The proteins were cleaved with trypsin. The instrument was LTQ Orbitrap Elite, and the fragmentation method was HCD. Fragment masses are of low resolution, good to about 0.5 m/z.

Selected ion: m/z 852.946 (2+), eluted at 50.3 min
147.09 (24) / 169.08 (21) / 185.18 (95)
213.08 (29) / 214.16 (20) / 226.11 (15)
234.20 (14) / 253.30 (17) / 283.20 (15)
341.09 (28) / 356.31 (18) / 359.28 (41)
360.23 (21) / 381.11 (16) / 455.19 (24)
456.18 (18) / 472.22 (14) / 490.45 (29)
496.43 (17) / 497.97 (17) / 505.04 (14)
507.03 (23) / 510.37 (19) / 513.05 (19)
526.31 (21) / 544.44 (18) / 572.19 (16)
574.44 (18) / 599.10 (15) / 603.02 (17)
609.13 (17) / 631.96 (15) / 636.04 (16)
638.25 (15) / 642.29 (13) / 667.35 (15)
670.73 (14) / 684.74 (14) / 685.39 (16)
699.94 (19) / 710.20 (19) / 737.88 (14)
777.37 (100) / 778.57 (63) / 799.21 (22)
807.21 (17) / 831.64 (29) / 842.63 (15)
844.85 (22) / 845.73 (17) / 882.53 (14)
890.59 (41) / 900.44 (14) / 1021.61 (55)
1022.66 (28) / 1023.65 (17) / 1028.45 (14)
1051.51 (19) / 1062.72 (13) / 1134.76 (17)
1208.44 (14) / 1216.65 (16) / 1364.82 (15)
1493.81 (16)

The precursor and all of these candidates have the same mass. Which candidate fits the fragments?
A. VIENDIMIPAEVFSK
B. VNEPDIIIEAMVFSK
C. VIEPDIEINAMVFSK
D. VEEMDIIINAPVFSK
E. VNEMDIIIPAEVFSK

The answer is A, VIENDIMIPAEVFSK.

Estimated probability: 0.99
Fragment ions: {"y1": 147.09, "a2": 185.18, "b2": 213.08, "y2": 234.20, "y3": 381.11, "y5": 609.13, "b6-17": 667.35, "y7": 777.37, "y8": 890.59, "y9": 1021.61, "y9 13C": 1022.66, "y10": 1134.76}